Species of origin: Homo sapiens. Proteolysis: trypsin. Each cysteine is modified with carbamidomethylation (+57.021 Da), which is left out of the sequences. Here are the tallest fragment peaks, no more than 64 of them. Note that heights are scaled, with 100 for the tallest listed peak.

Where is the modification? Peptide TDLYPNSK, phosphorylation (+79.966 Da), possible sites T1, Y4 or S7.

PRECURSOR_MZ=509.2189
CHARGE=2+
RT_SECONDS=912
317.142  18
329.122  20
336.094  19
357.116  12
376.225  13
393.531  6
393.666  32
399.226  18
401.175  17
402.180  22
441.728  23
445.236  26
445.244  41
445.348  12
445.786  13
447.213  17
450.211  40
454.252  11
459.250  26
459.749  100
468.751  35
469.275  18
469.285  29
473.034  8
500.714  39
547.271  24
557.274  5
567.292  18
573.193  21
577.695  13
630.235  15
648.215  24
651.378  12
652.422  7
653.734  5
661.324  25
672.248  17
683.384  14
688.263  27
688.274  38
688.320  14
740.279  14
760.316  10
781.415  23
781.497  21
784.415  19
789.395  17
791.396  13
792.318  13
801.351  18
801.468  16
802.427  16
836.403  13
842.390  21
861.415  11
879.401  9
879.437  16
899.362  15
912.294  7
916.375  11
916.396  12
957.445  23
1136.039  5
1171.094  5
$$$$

Y4 accounts for y6(2+) at 401.175, y5 at 688.274 and y6 at 801.351, which T1 cannot do. Putting the modification on Y4 matches y4 at 445.244 and b4 at 573.193; putting it on S7 does not. The modification is assigned to Y4: TDLY[Phospho]PNSK.

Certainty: 99%
Fragment ions: 445.244 = y4; 688.274 = y5; 801.351 = y6; 401.175 = y6(2+); 916.375 = y7; 573.193 = b4; 899.362 = y7-NH3; 500.714 = precursor-NH3(2+)